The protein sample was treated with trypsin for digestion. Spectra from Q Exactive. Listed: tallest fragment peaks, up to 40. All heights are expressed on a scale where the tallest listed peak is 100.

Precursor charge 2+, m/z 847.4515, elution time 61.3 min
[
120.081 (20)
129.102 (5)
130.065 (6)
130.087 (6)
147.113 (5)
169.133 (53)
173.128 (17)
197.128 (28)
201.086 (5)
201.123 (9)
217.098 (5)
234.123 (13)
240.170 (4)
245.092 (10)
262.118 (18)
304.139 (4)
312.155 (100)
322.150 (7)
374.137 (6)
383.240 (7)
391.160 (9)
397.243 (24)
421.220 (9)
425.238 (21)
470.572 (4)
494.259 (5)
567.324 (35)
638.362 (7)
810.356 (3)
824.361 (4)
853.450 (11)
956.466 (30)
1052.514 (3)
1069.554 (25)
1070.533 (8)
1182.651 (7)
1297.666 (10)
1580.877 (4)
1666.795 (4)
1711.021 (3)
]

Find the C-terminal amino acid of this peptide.
Lysine, written K.

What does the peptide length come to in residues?
It has 16 residues.

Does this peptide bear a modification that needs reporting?
Modifications to report: none.

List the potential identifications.
SIPVDILCTNAPSHVK
Conf.: confident, 99%

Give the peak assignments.
y1-18 at 129.102, y1-17 at 130.087, y1 at 147.113, a2 at 173.128, b2 at 201.123, internal PSH-18 at 304.139, internal PVD at 312.155, internal PSH at 322.150, y3 at 383.240, b4 at 397.243, internal PSHV at 421.220, internal IPVD at 425.238, b5-18 at 494.259, y5 at 567.324, y6 at 638.362, y8 at 853.450, y9 at 956.466, y10-17 at 1052.514, y10 at 1069.554, y11 at 1182.651, y12 at 1297.666

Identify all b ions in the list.
b2 and b4.

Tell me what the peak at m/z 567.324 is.
The ion at m/z 567.324 is y5, corresponding to the last 5 residues (PSHVK), charge 1+.

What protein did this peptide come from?
2-oxoglutarate dehydrogenase E1 component (sucA, A0A0B6AC52), residues 123 to 138.